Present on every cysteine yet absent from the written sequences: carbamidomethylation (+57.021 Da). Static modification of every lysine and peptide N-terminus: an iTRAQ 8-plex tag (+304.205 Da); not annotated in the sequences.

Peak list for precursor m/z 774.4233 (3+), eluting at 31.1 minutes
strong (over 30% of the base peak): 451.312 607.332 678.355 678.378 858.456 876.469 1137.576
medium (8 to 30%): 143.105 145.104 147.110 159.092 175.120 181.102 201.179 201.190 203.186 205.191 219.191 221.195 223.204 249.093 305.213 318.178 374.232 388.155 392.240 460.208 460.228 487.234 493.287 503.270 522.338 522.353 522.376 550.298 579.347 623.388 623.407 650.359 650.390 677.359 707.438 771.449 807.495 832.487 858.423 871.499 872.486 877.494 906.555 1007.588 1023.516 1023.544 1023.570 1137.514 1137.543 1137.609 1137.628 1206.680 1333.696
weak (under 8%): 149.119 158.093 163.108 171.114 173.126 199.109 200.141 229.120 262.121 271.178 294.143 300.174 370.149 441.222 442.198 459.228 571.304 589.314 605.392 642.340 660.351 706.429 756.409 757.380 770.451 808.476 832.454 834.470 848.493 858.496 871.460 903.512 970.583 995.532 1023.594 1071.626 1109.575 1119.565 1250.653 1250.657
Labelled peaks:
y1 451.31
y2 522.35
y3 623.41
y4 770.45
y5 871.50
b1 392.24
b2 493.29
b4 607.33
b5 678.38
b7 876.47
b8 1023.54
b9 1137.58
b10 1250.66
y3-18 605.39
y6-64 906.56
y14-18(2+) 877.49
b4-18 589.31
b5-18 660.35
b7-18 858.46
b9-18 1119.57
b11-18 1333.70
tag ion 305.21
Suggested sequence: STGGAPTFNITVTM(ox)TAK (prob. 99%)
Modifications: oxidation on M14 | Calculated monoisotopic mass: 2320.2558 Da | Precursor error: -3.3 ppm | Explained intensity: 36% | Cleavages seen: 13 of 16 | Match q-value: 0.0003 | Protein match: Profilin (PFN1, A0ABI7ZTY4) | Species: Felis catus | Order taken from the database: P6-T7, T11-V12

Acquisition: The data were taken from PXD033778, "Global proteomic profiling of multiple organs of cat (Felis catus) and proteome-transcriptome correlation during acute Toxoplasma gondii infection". Organism(s): Felis catus. Experimental condition: time: 7 days post-infection. The protein sample was treated with trypsin for digestion. Instrument | TripleTOF 5600.